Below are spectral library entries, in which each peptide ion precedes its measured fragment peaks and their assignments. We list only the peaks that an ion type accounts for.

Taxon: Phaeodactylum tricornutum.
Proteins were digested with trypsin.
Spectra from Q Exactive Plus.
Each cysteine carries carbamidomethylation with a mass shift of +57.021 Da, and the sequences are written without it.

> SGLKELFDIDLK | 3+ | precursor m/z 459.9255
117.066 7 a2
120.081 100 immonium F
129.102 53 y1-H2O
130.086 11 y1-NH3
145.060 8 b2
147.112 22 y1
201.123 21 internal-DI-CO
229.117 9 internal-DI
240.132 5 b3-H2O
242.186 6 y2-H2O
258.143 5 b3
260.196 33 y2
263.101 5 internal-FD
344.144 17 internal-DID
371.226 6 internal-LKE
375.223 12 y3
376.186 2 internal-LFD
386.238 4 b4
488.305 11 y4
491.209 3 internal-FDID
497.270 7 b5-H2O
515.281 14 b5
600.373 2 a6
603.333 18 y5
628.364 18 b6
750.396 4 y6
Probability correct: 0.99

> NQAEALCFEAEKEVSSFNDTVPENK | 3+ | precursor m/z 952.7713
201.086 4 internal-AE
226.081 25 b2-NH3
227.101 5 internal-PE
243.108 39 b2
244.130 3 y4++
261.154 22 y2
272.123 4 internal-AEA
297.118 6 b3-NH3
314.144 15 b3
341.144 9 internal-PEN
426.158 4 b4-NH3
437.146 4 internal-CFE
443.186 5 b4
469.241 5 y4-H2O
470.223 8 y4-NH3
487.249 100 y4
514.222 4 b5
586.317 5 y5
687.365 5 y6
802.389 3 y7
916.432 5 y8
1063.496 4 y9
1115.501 3 y19++
1150.535 5 y10
1207.546 5 y21++
1237.566 11 y11
1307.604 6 y23++
1336.633 5 y12
1465.675 4 y13
1593.777 3 y14
Probability correct: 0.99

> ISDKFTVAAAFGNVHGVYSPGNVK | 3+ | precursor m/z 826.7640
171.112 21 internal-VA
173.127 31 a2
201.122 46 b2
244.128 45 internal-DK
269.124 27 internal-PGN
313.149 26 internal-SDK-H2O
331.159 23 internal-SDK
444.241 23 b4
514.297 100 y5
529.272 54 y10++
573.297 32 b5-H2O
591.310 66 b5
601.328 45 y6
764.382 50 y7
773.398 28 y15++
808.909 23 y16++
809.407 41 y16++ iso1
844.430 39 y17++
844.929 45 y17++ iso1
920.482 91 y9
944.486 45 y19++
1057.538 81 y10
1327.661 28 y13
1474.745 22 y14
Probability correct: 0.99

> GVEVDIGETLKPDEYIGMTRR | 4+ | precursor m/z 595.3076
175.118 48 y1
270.107 20 internal-GET-H2O
286.139 28 b3
288.117 24 internal-GET
326.134 32 internal-EVD-H2O
344.144 17 internal-EVD
513.261 30 y8++
589.300 41 y15+++
619.301 77 y10++
626.996 23 y16+++
683.349 41 y11++
739.889 30 y12++
790.416 47 y13++
883.447 100 y15++
939.988 17 y16++
997.496 22 y17++
Probability correct: 0.99

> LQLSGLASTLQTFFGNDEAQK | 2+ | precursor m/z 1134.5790
159.077 11 internal-AS
171.113 14 internal-GL
242.149 100 b2
258.144 36 y2-NH3
329.181 24 y3-NH3
346.208 26 y3
355.234 15 b3
442.267 12 b4
482.258 28 b5-NH3
704.307 12 y6
761.338 57 y7
908.415 49 y8
1055.468 35 y9
1156.518 53 y10
1267.545 22 y11-NH3
1284.585 14 y11
1397.672 30 y12
1498.731 25 y13
1585.734 51 y14
1656.785 34 y15
Probability correct: 0.99